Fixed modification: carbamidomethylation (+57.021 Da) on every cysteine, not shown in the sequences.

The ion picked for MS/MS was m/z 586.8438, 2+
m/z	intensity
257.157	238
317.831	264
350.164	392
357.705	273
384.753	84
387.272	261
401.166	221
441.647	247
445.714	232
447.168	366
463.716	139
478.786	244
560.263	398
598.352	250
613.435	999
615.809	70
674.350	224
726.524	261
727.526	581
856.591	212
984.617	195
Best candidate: STEELLLLVR, probability 90%
Molecular formula: C52H93N13O17
Error: -7.0 ppm
Matched intensity: 44%
Cleavages seen: 4 of 9
Neutral mass: 1171.673 Da
Residues the ladder does not order: S1-T2, L8-R10
Ion assignments:
- y3, 387.272
- y5, 613.435
- y6, 726.524
- y8, 984.617
- b4, 447.168
- b5, 560.263
- y2-17, 257.157

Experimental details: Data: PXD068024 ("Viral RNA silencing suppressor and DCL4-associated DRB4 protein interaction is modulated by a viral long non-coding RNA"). The specimen is from Nicotiana benthamiana. The proteins were cleaved with trypsin.